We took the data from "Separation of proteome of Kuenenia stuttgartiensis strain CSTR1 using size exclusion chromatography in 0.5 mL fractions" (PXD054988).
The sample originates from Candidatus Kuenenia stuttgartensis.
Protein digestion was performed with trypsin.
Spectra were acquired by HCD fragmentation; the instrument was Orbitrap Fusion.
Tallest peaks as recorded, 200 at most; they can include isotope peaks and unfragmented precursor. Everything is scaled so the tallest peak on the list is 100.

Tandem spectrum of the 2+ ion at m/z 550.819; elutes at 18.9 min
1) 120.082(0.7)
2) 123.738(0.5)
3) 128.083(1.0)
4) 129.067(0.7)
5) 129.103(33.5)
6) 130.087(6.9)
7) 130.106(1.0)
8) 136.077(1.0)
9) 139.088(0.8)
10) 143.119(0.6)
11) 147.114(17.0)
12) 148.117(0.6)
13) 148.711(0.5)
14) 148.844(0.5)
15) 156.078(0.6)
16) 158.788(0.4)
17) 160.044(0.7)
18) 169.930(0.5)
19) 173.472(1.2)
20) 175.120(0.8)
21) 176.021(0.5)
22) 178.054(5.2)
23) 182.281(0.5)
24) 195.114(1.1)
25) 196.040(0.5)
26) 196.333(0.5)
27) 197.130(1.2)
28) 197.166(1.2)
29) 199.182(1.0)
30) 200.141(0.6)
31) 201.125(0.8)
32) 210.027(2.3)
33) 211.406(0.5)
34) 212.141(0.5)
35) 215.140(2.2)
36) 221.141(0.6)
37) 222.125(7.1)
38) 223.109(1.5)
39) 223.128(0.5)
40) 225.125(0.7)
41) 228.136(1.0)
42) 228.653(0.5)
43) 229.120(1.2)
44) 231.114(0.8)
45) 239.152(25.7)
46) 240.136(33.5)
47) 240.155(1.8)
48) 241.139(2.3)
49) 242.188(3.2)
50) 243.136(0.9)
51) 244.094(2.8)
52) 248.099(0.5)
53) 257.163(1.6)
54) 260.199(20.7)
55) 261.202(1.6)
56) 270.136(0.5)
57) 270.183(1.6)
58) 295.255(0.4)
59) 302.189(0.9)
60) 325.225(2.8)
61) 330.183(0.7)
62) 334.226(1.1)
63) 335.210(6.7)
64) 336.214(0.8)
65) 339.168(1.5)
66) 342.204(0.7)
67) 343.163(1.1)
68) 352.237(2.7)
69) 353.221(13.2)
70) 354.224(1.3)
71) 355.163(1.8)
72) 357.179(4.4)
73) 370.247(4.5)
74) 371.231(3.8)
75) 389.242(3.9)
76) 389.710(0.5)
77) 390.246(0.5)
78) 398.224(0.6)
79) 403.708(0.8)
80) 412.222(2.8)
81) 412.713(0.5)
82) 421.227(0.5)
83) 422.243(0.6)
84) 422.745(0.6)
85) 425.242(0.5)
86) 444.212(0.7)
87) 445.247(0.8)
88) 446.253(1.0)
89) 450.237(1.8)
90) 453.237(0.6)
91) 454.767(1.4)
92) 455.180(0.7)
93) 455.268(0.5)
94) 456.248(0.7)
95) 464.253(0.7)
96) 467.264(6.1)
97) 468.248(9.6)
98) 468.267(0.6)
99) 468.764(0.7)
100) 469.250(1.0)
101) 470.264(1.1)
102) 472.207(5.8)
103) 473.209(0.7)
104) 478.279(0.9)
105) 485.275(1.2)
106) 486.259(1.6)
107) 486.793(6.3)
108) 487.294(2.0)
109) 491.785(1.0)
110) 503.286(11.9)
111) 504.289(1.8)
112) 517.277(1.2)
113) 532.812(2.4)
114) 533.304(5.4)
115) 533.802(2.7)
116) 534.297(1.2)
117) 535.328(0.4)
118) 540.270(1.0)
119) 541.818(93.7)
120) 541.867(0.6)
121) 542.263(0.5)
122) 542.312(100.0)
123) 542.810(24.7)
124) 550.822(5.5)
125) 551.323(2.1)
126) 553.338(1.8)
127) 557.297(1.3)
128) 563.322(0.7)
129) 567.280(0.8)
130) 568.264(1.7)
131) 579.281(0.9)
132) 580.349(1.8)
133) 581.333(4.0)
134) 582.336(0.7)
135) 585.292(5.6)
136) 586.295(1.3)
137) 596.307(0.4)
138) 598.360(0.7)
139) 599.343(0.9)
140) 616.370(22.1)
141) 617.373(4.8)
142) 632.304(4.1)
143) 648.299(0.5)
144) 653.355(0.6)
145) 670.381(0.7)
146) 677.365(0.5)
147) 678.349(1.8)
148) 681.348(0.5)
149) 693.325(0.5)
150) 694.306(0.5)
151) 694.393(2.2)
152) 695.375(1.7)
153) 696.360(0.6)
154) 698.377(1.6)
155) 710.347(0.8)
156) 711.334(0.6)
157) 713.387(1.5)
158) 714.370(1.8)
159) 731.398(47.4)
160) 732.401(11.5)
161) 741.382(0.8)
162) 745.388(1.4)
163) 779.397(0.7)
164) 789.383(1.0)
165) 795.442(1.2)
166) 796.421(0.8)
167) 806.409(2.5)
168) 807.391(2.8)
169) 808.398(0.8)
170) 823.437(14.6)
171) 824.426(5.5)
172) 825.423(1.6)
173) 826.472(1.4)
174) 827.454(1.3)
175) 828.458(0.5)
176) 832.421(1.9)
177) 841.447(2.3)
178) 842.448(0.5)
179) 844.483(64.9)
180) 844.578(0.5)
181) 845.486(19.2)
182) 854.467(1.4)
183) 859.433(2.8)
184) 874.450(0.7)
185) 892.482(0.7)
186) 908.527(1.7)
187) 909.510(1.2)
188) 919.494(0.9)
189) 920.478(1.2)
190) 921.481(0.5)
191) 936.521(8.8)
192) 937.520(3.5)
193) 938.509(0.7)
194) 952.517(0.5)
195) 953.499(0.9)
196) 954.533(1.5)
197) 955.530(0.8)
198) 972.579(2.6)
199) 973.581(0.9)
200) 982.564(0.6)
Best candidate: QKIDLNELK (firm, 99%)
PTMs: none | Backbone bonds with an ion: 8 of 8 | Protein: Dissimilatory sulfite reductase (Desulfoviridin), alpha and beta subunits (asrC, Q1Q5M8) | Taxon: Kuenenia stuttgartiensis | Precursor neutral mass: 1099.623 Da
Peak annotations:
147.114,y_1
260.199,y_2
389.242,y_3
503.286,y_4
616.370,y_5
731.398,y_6
844.483,y_7
422.745,y_7++
972.579,y_8
486.793,y_8++
257.163,b_2
370.247,b_3
485.275,b_4
598.360,b_5
841.447,b_7
421.227,b_7++
954.533,b_8
129.103,y_1-H2O
130.087,y_1-NH3
242.188,y_2-H2O
371.231,y_3-H2O
486.259,y_4-NH3
599.343,y_5-NH3
713.387,y_6-H2O
714.370,y_6-NH3
826.472,y_7-H2O
827.454,y_7-NH3
478.279,y_8-NH3++
239.152,b_2-H2O
240.136,b_2-NH3
352.237,b_3-H2O
353.221,b_3-NH3
467.264,b_4-H2O
468.248,b_4-NH3
580.349,b_5-H2O
581.333,b_5-NH3
694.393,b_6-H2O
695.375,b_6-NH3
823.437,b_7-H2O
824.426,b_7-NH3
412.222,b_7-H2O++
412.713,b_7-NH3++
936.521,b_8-H2O
468.764,b_8-H2O++
541.818,p-H2O++
542.312,p-NH3++
550.822,p++
200.141,int. LN-CO
201.125,int. ID-CO
215.140,int. EL-CO
225.125,int. EL-H2O
228.136,int. LN
229.120,int. ID
243.136,int. EL
244.094,int. NE
339.168,int. LNE-H2O
342.204,int. IDL
343.163,int. DLN
357.179,int. LNE
456.248,int. IDLN
470.264,int. LNEL
472.207,int. DLNE
130.106,y_1-H2O iso1
148.117,y_1 iso1
240.155,b_2-H2O iso1
241.139,b_2-NH3 iso1
261.202,y_2 iso1
354.224,b_3-NH3 iso1
390.246,y_3 iso1
468.267,b_4-H2O iso1
469.250,b_4-NH3 iso1
473.209,int. DLNE iso1
487.294,y_8++ iso1
504.289,y_4 iso1
542.810,p-NH3++ iso1
551.323,p++ iso1
582.336,b_5-NH3 iso1
617.373,y_5 iso1
732.401,y_6 iso1
825.423,b_7-NH3 iso1
828.458,y_7-NH3 iso1
842.448,b_7 iso1
845.486,y_7 iso1
937.520,b_8-H2O iso1
955.530,b_8 iso1
973.581,y_8 iso1